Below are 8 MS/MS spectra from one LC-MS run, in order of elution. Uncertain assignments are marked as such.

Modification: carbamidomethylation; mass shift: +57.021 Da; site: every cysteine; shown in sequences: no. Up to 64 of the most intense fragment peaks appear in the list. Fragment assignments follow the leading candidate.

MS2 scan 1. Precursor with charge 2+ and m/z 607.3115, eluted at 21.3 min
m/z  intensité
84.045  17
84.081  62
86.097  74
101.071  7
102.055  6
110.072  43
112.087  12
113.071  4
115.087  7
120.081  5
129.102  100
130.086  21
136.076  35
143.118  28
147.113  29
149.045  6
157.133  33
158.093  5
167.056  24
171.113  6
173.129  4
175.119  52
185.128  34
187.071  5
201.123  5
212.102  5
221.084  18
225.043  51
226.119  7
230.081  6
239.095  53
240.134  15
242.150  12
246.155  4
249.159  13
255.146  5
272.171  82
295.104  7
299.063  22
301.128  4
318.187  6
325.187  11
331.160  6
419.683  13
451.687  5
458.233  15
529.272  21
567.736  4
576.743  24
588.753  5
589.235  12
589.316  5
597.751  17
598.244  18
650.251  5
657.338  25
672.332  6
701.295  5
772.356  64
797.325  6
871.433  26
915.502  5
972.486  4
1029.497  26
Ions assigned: {"immonium E-H2O": 84.045, "immonium L/I": 86.097, "immonium Q": 101.071, "immonium E": 102.055, "immonium R-NH3": 112.087, "a2": 157.133, "y1-NH3": 158.093, "y1": 175.119, "b2": 185.128, "b3": 242.150, "y2-NH3": 255.146, "y2": 272.171, "b4-H2O": 325.187, "y4": 458.233, "y5": 529.272, "y6": 657.338, "y7": 772.356, "y8": 871.433, "y9": 972.486, "y10": 1029.497}
Matches:
* LAGTVN[Deamidated]QAGEPR (prob. 0.98)
Intensity explained: 42%
Bond coverage: 9 of 11
Neutral mass: 1212.608 Da

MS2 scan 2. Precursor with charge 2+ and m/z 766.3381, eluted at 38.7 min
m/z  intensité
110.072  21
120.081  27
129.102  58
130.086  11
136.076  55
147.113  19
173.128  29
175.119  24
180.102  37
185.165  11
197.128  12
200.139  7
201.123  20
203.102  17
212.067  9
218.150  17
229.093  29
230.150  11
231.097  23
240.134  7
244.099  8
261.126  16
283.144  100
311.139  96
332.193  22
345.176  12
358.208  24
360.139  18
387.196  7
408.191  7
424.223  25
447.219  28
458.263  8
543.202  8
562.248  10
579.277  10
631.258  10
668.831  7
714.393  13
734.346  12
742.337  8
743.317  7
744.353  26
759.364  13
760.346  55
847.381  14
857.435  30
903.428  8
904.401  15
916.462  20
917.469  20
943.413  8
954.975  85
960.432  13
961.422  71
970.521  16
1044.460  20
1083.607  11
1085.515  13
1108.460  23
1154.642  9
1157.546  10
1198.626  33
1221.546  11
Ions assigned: {"immonium F": 120.081, "y1-H2O": 129.102, "y1-NH3": 130.086, "immonium Y": 136.076, "y1": 147.113, "y2-H2O": 200.139, "y2-NH3": 201.123, "y2": 218.150, "internal LM[Oxidation]": 261.126, "a2": 283.144, "b2": 311.139, "y3": 332.193, "b3": 424.223, "y4": 447.219, "internal PTDN[Deamidated]N": 543.202, "y5": 562.248, "parent-CH4SO 2+": 734.346, "y7-H2O": 742.337, "y7-NH3": 743.317, "y7": 760.346, "y8": 847.381, "y9": 904.401, "y10-H2O": 943.413, "y10": 961.422, "y11-CH4SO": 1044.460, "y11": 1108.460, "y12-CH4SO": 1157.546, "y12": 1221.546}
Matches:
* YFLM[Oxidation]GGSPTDN[Deamidated]NAK (prob. 0.85)
* YFLM[Oxidation]GGSPTDNN[Deamidated]AK (prob. 0.15)
Positional isomers that this scan does not fully resolve.
Intensity explained: 54%
Bond coverage: 11 of 13
Neutral mass: 1530.662 Da

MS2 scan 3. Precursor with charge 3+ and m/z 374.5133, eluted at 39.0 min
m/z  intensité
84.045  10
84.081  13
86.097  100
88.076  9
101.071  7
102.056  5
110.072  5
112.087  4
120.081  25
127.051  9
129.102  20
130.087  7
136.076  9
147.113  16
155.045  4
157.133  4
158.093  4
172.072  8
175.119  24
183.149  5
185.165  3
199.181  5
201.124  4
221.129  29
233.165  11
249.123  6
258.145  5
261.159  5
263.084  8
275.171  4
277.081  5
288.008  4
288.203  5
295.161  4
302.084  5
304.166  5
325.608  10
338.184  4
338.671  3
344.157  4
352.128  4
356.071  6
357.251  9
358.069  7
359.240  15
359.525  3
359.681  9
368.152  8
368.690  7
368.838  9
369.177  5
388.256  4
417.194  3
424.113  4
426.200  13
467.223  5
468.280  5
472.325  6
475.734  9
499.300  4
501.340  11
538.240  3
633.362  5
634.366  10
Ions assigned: {"immonium L/I": 86.097, "immonium R-NH3": 112.087, "b2-NH3": 155.045, "y1-NH3": 158.093, "b2": 172.072, "y1": 175.119, "y2": 288.203, "y3": 359.240, "y6-H2O 2+": 359.681, "y6 2+": 368.690, "parent-NH3 3+": 368.838, "y7-H2O 2+": 417.194, "y7 2+": 426.200, "y8-NH3 2+": 467.223, "y4": 472.325, "y8 2+": 475.734}
Matches:
* GNVDEPLAIR with a calcium ion in place of two protons (+37.947 Da); the site is not settled (prob. 0.90)
Neutral mass: 1120.518 Da

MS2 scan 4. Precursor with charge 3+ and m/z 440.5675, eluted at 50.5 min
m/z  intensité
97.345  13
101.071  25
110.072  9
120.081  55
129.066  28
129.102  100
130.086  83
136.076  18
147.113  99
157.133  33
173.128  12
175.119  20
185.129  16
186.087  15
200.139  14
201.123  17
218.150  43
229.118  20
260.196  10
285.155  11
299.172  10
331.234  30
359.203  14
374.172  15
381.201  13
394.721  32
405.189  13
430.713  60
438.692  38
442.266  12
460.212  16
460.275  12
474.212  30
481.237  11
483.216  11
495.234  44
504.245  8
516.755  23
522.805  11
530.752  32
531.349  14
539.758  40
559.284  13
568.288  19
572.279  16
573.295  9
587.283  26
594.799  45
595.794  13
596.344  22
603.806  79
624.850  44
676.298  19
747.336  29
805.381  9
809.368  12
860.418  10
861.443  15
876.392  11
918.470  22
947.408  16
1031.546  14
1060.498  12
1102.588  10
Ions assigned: {"y1-H2O": 129.102, "y1-NH3": 130.086, "y1": 147.113, "a2": 157.133, "b2": 185.129, "y2": 260.196, "internal ANV": 285.155, "b3": 299.172, "y3": 331.234, "y7 2+": 405.189, "y4-H2O": 442.266, "y4": 460.275, "y10-H2O 2+": 559.284, "y10 2+": 568.288, "y11-H2O 2+": 594.799, "y11 2+": 603.806, "y7": 809.368, "b8": 860.418, "b10": 1060.498}
Matches:
* IANVIPVDEAIK + a calcium ion in place of two protons (+37.947 Da) (site open) (prob. 0.90)
Neutral mass: 1318.681 Da

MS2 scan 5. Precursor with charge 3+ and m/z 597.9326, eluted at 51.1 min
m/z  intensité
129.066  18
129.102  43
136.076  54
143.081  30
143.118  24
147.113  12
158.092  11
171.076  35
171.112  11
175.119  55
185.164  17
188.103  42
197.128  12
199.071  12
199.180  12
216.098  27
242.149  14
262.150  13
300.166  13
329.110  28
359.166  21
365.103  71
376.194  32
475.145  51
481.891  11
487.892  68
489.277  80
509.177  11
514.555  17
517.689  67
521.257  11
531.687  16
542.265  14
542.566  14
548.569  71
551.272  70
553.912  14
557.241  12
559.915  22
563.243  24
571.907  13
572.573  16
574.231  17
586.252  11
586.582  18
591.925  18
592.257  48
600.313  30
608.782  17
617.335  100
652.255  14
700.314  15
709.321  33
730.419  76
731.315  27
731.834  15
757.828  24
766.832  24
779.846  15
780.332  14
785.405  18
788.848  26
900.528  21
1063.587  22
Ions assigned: {"immonium Y": 136.076, "internal GI-CO": 143.118, "y1-NH3": 158.092, "internal GI": 171.112, "y1": 175.119, "a2": 188.103, "b2-NH3": 199.071, "b2": 216.098, "internal LQ": 242.149, "y2": 262.150, "y5-H2O 2+": 300.166, "y3-NH3": 359.166, "y3": 376.194, "y13 3+": 487.892, "y4": 489.277, "y15 3+": 559.915, "parent-H2O 3+": 591.925, "parent-NH3 3+": 592.257, "y5-NH3": 600.313, "y10 2+": 608.782, "y5": 617.335, "y6": 730.419, "y14-H2O 2+": 779.846, "y14-NH3 2+": 780.332, "y14 2+": 788.848, "y8": 900.528, "y9": 1063.587}
Matches:
* NTDGSTDYGILQINSR, carrying a calcium ion in place of two protons (+37.947 Da) at an undetermined site (prob. 0.90)
Neutral mass: 1790.776 Da

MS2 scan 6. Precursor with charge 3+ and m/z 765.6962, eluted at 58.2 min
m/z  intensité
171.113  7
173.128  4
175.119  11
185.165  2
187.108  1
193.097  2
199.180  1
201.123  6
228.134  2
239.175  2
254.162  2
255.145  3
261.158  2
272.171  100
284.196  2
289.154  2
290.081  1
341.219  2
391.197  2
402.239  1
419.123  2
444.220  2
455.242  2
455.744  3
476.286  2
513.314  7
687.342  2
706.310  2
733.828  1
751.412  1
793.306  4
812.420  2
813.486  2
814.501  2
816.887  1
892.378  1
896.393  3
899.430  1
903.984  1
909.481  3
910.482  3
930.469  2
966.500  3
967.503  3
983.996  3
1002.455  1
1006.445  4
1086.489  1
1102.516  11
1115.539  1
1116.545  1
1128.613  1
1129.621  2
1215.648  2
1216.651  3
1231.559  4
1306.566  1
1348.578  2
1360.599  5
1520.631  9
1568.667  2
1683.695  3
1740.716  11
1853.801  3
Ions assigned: {"b2": 171.113, "y1": 175.119, "internal VS": 187.108, "y2-H2O": 254.162, "y2-NH3": 255.145, "y2": 272.171, "b3": 284.196, "internal CE": 290.081, "b4": 341.219, "internal CEE": 419.123, "y4": 444.220, "y12 2+": 687.342, "y6": 706.310, "y15 2+": 896.393, "y17 2+": 1006.445}
Matches:
* GILGYCEEPLVSRDFN[Deamidated]GDPR (prob. 0.85)
Intensity explained: 51%
Bond coverage: 9 of 19
Neutral mass: 2294.067 Da

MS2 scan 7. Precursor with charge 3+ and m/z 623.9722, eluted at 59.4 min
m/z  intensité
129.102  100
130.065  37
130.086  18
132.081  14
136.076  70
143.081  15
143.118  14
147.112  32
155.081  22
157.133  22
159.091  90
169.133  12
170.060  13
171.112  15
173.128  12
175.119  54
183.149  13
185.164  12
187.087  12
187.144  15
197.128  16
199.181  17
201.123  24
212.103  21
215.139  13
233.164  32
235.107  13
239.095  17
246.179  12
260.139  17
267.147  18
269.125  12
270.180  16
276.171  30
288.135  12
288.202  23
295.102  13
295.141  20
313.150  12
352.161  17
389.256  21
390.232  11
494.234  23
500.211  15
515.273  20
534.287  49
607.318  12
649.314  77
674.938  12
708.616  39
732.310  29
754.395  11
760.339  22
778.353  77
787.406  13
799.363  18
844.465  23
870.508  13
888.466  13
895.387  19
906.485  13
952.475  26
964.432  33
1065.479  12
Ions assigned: {"y1-H2O": 129.102, "y1-NH3": 130.086, "y1": 147.112, "immonium W": 159.091, "y2": 246.179, "b2": 276.171, "b3": 389.256, "y4": 390.232, "y6": 534.287, "y7": 649.314, "y8-H2O": 760.339, "y8": 778.353, "b7-H2O": 787.406, "b8-H2O": 888.466, "y9": 964.432, "y10": 1065.479}
Matches:
* FKLPN[Deamidated]GFTWEDGSGSVK (prob. 0.90)
Intensity explained: 39%
Bond coverage: 10 of 16
Neutral mass: 1868.895 Da

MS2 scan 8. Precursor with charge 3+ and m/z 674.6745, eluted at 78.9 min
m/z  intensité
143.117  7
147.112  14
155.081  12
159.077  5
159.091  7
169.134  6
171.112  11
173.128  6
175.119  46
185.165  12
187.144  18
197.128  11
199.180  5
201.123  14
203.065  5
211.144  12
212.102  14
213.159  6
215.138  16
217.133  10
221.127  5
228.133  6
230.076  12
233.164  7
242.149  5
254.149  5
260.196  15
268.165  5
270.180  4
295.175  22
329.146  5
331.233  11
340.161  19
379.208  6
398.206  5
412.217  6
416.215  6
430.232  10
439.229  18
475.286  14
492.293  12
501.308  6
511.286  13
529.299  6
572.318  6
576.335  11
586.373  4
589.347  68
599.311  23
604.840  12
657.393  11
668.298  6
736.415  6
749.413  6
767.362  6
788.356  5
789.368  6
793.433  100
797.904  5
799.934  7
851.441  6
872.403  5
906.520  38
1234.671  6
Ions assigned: {"y1": 175.119, "b2": 203.065, "internal PGI": 268.165, "internal VLG": 270.180, "y5 2+": 295.175, "internal VN[Deamidated]N": 329.146, "internal PNQ": 340.161, "internal PNQV": 439.229, "y4": 492.293, "y5-NH3": 572.318, "y5": 589.347, "internal PNQVN[Deamidated]N": 668.298, "y6": 736.415, "b7": 788.356, "y7": 793.433, "y8": 906.520, "y11": 1234.671}
Matches:
* SDFPNQVN[Deamidated]NVLGFPGIFR (prob. 0.50)
* SDFPNQVNN[Deamidated]VLGFPGIFR (prob. 0.40)
Neutral mass: 2021.002 Da

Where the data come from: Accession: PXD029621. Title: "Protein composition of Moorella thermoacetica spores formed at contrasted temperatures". Material from Moorella thermoacetica ATCC 39073 was analysed. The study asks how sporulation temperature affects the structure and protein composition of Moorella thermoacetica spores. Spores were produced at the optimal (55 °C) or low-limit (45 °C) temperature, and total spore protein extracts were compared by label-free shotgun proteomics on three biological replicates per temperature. Sample conditions: strain: ATCC 39073; material: spores; treatment: sporulation at 55 °C; medium: meat liver agar; extract: total spore protein extract. Cleaved with trypsin. The instrument in this experiment was Exactive Plus; ions were fragmented by HCD.